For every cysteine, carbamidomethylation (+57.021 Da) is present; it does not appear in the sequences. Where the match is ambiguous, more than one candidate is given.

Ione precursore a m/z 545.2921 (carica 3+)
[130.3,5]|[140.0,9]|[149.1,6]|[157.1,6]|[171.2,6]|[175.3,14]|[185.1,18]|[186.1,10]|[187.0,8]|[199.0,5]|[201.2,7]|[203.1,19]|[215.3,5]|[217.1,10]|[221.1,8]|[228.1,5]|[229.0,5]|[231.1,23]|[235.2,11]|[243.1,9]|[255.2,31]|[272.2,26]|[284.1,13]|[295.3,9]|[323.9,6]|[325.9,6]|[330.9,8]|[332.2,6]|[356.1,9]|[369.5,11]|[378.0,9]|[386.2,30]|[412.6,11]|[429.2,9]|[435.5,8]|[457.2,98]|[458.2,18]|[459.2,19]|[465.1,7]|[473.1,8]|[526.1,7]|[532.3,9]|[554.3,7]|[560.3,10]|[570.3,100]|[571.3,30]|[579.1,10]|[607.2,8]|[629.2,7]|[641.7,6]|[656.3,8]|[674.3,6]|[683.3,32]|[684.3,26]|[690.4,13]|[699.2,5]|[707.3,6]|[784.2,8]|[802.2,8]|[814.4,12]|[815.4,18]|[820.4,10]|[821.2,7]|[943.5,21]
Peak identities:
272.2: y2+ +PR
386.2: y3+ +N
457.2: y4+ +A
570.3: y5+ +I
683.3: y6+ +L
814.4: y7+ +M
943.5: y8+ +E
231.1: b2+ +TE
465.1: b4+ +FS
820.4: b7+ +LLE
157.1: y1-H2O+
255.2: y2-NH3+
560.3: b5-H2O+
203.1: a2+
458.2: y4+ 13C
571.3: y5+ 13C
821.2: b7+ 13C
Call: TEFSLLEMLIANPR
How sure: 99%
Chemical formula: C73H120N18O22S
Monoisotopic mass: 1632.8545 Da
Precursor error: -0.0 ppm
Backbone bonds with an ion: 9 of 13
Organism: Mycolicibacterium smegmatis
Stretches of unproven order: T1-E2, F3-S4, P13-R14

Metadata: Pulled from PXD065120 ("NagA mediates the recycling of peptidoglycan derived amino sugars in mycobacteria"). Organism of origin: Mycolicibacterium smegmatis. Recorded for this sample: material: whole cells; medium: Middlebrook 7H9; time: mid-exponential phase (OD600 0.8); genotype: nagA deletion mutant. Protein cleavage by trypsin. Mass spectrometer: Orbitrap Fusion. Fragments were measured at unit resolution, so match them within 0.5 m/z.